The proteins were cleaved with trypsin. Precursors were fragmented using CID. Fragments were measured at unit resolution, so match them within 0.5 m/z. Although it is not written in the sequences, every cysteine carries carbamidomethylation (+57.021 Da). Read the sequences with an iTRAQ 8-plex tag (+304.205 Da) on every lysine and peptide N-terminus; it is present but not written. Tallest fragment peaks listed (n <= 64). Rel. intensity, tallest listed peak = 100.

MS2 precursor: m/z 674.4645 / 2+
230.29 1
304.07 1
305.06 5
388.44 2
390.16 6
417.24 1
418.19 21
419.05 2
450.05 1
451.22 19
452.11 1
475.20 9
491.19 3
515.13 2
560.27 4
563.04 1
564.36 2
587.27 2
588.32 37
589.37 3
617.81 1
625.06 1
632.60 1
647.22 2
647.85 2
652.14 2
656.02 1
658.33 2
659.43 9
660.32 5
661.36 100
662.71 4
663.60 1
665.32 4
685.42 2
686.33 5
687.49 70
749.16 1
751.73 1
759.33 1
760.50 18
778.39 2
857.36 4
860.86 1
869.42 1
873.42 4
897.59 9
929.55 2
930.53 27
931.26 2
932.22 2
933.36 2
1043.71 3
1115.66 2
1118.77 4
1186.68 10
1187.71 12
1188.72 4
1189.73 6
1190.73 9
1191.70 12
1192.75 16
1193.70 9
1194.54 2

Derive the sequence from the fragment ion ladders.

The uncharged mass of the precursor at m/z 674.4645 (2+) is 1346.914 Da.

y-ion ladder, read starting at the C-terminus, from H2O plus a proton (19.018):
y1 451.22: +432.20 = K(+304.21)
y2 564.36: +113.14 = L/I
y3 661.36: +97.00 = P
y4 760.50: +99.14 = V
y5 873.42: +112.92 = L/I
y6 930.53: +57.11 = G
Delta mass, final y ion to intact peptide (MH+): 417.39 = L/I with the terminal +304.21

b ions, from the N-terminus, starting at a proton (1.007):
b1 418.19: +417.18 = L/I with the terminal +304.21
b2 475.20: +57.01 = G
b3 588.32: +113.12 = L/I
b4 687.49: +99.17 = V
b6 897.59: +210.10 = a mass that would fit L/I + P
Subtract the last b ion from the whole peptide (MH+, less water): 432.32 = K(+304.21)

The match is the peptide IGLVPLK. Its calculated mass is 1346.911 Da. The mass differences alone cannot distinguish L from I.

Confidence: 99%
Ion assignments:
- y1 +K, 451.22
- y2 +L, 564.36
- y3 +P, 661.36
- y4 +V, 760.50
- y5 +L, 873.42
- y6 +G, 930.53
- b1 +I, 418.19
- b2 +G, 475.20
- b3 +L, 588.32
- b4 +V, 687.49
- b6 +PL, 897.59
- a1, 390.16
- a3, 560.27
- a4, 659.43
- prec-H2O++, 665.32
- b1 M+1, 419.05
- y1 M+1, 452.11
- b3 M+1, 589.37